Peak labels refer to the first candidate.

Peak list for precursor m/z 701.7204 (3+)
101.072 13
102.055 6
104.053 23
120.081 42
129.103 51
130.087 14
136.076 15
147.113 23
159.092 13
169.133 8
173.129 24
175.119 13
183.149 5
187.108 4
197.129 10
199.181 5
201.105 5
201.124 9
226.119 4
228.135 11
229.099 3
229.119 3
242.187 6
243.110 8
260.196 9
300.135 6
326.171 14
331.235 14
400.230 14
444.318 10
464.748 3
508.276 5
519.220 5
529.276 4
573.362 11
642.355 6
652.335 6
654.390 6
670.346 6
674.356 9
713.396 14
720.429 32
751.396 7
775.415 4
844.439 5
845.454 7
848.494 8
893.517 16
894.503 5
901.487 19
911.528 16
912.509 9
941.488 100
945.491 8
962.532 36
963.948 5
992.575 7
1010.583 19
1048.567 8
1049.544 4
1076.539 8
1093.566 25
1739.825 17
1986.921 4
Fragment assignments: 101.072: immonium Q, 102.055: immonium E, 104.053: immonium M, 120.081: immonium F, 129.103: y1-H2O, 130.087: y1-NH3, 147.113: y1, 169.133: PV-CO internal, 173.129: SL-CO internal, 187.108: SV internal, 197.129: PV internal, 201.124: SL internal, 229.119: VE internal, 242.187: b2, 243.110: NQ internal, 260.196: y2, 326.171: PVE internal, 331.235: y3, 444.318: y4, 519.220: NQFE internal, 573.362: y5, 654.390: b6, 720.429: y6, 848.494: y7, 893.517: b9-H2O, 894.503: b9-NH3, 911.528: b9, 945.491: y8-NH3, 962.532: y8, 992.575: b10-H2O, 1010.583: b10, 1076.539: y9-NH3, 1093.566: y9
Candidates:
* KIPVESLGSVMNQFEIAIK: 99%
PTMs: none
Error: -2.5 ppm
Explained intensity: 60%
Bond coverage: 12 of 18
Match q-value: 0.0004
Precursor neutral mass: 2102.139 Da

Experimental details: The sample is from Trypanosoma brucei. Recorded for this sample: material: cells; time: bloodstream form. Cleaved with trypsin. For these measurements the instrument was Q Exactive. Multiply charged fragments may be listed at their singly charged m/z, since the data were charge-deconvoluted.